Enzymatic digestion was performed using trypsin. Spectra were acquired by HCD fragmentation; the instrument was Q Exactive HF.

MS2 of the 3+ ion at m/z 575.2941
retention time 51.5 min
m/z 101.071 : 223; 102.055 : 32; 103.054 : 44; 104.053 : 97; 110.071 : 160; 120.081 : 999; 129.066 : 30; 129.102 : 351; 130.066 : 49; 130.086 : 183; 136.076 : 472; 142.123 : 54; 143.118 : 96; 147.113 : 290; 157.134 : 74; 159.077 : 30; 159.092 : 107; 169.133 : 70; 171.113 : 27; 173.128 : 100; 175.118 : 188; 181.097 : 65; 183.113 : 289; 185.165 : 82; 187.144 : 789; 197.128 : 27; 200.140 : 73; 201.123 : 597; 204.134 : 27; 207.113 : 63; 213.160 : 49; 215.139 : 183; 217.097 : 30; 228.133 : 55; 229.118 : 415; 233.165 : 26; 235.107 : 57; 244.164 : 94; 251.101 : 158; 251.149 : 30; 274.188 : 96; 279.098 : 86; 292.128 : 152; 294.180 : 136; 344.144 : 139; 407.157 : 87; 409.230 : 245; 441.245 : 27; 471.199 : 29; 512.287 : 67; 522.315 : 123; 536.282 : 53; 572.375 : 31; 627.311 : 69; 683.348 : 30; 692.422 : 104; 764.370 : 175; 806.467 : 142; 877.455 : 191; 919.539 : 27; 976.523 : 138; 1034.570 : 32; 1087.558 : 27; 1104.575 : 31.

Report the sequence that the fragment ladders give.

The neutral mass calculated from the precursor m/z 575.2941 and charge 3+ is 1722.860 Da.

We read the y series from the C-terminus, starting from water plus a proton (19.018):
y1 147.113: +128.095 = K
y2 294.180: +147.067 = F
y3 441.245: +147.065 = F
y4 512.287: +71.042 = A
y5 627.311: +115.024 = D
y6 764.370: +137.059 = H
y7 877.455: +113.085 = L/I
y8 976.523: +99.068 = V
y9 1104.575: +128.052 = Q
Spacing between the final y ion and MH+: 619.29 = an unresolved gap

Result: [619.29 Da]QVLHDAFFK, incomplete where a mass is shown. I and L are not distinguished.

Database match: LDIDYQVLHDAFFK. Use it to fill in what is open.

619.29 Da is LDIDY, whose residues add up to 619.285.
Total: 1722.862 Da calculated, 1722.860 Da from the precursor.

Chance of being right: 99%
Fragment annotation:
| m/z | ion |
|---|---|
| 101.07 | Q immonium |
| 110.07 | H immonium |
| 120.08 | F immonium |
| 129.10 | y1-18 |
| 130.09 | y1-17 |
| 136.08 | Y immonium |
| 147.11 | y1 |
| 185.17 | internal VL-28 |
| 200.14 | internal QV-28 |
| 201.12 | a2 |
| 213.16 | internal VL |
| 228.13 | internal QV |
| 229.12 | b2 |
| 251.10 | internal DY-28 |
| 251.15 | internal LH |
| 279.10 | internal DY |
| 292.13 | internal YQ |
| 294.18 | y2 |
| 344.14 | internal DID |
| 407.16 | internal DYQ |
| 441.25 | y3 |
| 471.20 | internal HDAF |
| 512.29 | y4 |
| 627.31 | y5 |
| 764.37 | y6 |
| 877.46 | y7 |
| 976.52 | y8 |
| 1087.56 | y9-17 |
| 1104.58 | y9 |